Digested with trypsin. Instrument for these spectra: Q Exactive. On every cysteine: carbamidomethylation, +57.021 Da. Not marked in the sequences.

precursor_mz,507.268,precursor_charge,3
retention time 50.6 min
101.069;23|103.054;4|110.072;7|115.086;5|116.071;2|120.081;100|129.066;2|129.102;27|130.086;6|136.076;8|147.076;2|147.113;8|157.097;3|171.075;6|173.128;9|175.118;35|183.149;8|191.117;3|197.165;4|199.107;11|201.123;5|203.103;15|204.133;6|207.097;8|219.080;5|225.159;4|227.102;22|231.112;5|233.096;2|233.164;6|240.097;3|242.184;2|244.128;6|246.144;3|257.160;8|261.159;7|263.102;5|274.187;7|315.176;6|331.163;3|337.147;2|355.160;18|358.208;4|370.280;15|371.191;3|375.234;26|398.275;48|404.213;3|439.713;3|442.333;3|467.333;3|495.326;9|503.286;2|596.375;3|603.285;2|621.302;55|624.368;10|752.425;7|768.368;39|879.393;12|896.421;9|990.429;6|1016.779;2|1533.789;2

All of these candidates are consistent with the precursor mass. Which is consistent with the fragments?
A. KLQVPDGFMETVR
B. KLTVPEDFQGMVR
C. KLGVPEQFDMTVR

Option C, KLGVPEQFDMTVR. b and y ions matched: 4 for A, 3 for B and 11 for C.

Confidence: very strong, 99%
Assigned peaks: 175.118 [y1], 274.187 [y2], 375.234 [y3], 621.302 [y5], 768.368 [y6], 896.421 [y7], 242.184 [b2], 398.275 [b4], 495.326 [b5], 624.368 [b6], 752.425 [b7], 257.160 [y2-17], 358.208 [y3-17], 603.285 [y5-18], 879.393 [y7-17], 439.713 [y7-18^2], 225.159 [b2-17], 370.280 [a4], 467.333 [a5], 596.375 [a6], 129.102 [internal GV-28], 157.097 [internal GV], 173.128 [internal TV-28], 199.107 [internal PE-28], 201.123 [internal TV], 227.102 [internal PE], 233.096 [internal MT], 263.102 [internal FD], 337.147 [internal PEQ-18], 355.160 [internal PEQ], 120.081 [F immonium]